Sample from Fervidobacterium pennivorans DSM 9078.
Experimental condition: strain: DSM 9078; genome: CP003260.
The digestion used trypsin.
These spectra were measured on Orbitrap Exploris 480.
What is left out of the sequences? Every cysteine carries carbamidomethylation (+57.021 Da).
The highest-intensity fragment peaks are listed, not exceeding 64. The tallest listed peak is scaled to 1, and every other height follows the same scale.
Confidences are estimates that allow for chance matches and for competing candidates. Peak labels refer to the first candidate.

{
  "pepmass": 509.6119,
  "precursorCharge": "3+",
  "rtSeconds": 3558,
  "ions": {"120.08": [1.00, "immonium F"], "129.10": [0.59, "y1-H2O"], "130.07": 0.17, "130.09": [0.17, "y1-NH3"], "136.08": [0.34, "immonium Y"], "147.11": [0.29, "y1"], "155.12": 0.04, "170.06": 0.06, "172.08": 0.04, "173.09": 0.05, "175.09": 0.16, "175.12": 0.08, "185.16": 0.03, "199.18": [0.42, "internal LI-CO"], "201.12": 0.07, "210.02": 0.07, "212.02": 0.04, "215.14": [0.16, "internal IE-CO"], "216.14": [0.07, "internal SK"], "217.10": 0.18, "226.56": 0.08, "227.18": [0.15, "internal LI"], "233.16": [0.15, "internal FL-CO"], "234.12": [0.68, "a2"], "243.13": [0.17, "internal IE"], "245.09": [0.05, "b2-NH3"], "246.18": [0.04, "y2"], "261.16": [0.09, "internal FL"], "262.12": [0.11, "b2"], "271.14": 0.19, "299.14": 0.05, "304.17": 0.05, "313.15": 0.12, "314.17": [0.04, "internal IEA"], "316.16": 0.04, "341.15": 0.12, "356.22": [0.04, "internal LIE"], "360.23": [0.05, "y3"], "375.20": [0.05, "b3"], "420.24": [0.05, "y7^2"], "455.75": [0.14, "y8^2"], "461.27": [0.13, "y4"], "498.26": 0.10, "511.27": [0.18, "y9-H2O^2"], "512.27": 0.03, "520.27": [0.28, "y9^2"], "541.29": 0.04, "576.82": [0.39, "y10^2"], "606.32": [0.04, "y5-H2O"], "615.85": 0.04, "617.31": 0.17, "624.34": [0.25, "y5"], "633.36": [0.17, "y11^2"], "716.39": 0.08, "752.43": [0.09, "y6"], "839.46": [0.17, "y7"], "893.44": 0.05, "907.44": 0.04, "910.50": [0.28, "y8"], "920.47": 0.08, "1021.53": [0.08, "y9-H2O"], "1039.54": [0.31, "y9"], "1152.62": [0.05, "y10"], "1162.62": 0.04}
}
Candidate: NFLIEASKYTNVK
Estimated probability: 0.99
Modifications: none | Molecular formula: C70H111N17O21 | Error: -0.1 ppm | Cleavages seen: 11 of 12 | Protein: Pyridoxal phosphate homeostasis protein (Ferpe_0394, H9UAJ1) | Protein positions: 147-159 | Stretches of unproven order: N1-F2